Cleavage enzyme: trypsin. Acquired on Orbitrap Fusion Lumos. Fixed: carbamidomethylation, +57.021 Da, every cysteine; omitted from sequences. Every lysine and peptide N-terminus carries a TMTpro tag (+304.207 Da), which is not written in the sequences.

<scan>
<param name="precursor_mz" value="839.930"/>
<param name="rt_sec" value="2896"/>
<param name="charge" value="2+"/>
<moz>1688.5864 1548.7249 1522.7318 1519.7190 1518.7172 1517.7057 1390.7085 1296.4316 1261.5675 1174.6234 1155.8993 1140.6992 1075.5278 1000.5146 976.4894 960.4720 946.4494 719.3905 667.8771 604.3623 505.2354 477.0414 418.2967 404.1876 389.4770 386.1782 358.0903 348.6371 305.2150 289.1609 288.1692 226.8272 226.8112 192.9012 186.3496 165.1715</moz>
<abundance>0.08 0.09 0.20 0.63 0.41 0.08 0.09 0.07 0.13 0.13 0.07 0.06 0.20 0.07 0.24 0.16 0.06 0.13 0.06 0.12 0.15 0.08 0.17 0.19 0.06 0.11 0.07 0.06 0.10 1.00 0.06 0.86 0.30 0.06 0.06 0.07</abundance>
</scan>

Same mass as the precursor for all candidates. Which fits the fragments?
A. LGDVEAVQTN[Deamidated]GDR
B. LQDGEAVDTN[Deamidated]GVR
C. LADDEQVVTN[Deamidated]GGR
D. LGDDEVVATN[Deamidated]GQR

C, which is LADDEQVVTN[Deamidated]GGR. Matched b and y fragment ions: 2 for A, 2 for B, 11 for C and 2 for D.

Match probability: 0.99
Peak annotations:
y3 289.1609
y4 404.1876
y5 505.2354
y9 960.4720
y12 1261.5675
b1 418.2967
b3 604.3623
b4 719.3905
b6 976.4894
b8 1174.6234
b10 1390.7085
y4-18 386.1782
intact tag 305.2150